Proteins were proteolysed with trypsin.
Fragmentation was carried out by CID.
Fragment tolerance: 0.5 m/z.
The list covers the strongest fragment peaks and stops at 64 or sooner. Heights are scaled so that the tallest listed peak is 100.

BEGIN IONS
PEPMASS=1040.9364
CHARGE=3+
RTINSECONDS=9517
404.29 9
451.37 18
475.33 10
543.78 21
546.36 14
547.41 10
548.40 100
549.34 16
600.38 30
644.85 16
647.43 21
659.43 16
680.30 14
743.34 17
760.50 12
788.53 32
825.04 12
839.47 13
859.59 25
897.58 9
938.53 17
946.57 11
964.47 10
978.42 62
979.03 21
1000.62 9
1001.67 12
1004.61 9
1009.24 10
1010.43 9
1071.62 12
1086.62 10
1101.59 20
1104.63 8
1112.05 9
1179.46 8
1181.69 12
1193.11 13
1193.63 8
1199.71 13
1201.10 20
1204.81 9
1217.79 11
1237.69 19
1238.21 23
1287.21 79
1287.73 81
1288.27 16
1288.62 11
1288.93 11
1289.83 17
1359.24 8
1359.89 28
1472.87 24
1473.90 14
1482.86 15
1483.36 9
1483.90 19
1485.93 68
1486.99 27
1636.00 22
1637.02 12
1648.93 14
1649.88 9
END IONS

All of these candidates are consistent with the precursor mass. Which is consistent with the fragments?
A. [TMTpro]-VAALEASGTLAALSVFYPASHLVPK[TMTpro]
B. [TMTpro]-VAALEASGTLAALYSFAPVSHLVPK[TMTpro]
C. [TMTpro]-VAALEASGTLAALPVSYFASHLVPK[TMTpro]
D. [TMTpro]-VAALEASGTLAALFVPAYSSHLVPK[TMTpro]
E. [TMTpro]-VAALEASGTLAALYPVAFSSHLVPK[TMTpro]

[TMTpro]-VAALEASGTLAALYPVAFSSHLVPK[TMTpro], option E. Count of matched b and y ions: 24 for A, 27 for B, 24 for C, 25 for D and 29 for E.

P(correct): 0.99
Annotated peaks:
y(2): 548.40
b(23)^2: 1287.21
y(11): 1485.93
b(5): 788.53
y(11)+i: 1486.99
b(6): 859.59
b(13): 1472.87
b(14): 1636.00
y(3): 647.43
b(22)^2: 1237.69
y(1): 451.37
y(9): 1289.83
b(4): 659.43
y(2)+i: 549.34
b(12)^2: 680.30
b(13)+i: 1473.90
y(12): 1648.93
b(3): 546.36
b(10)-H2O: 1199.71
y(4) or a(5): 760.50
y(7): 1071.62
b(14)+i: 1637.02
y(12)^2: 825.04
b(10): 1217.79
b(7): 946.57
b(9)-H2O: 1086.62
y(16)^2: 1009.24
b(2): 475.33
b(1): 404.29
y(12)+i: 1649.88
y(5): 897.58
b(9): 1104.63
y(24)^2: 1359.24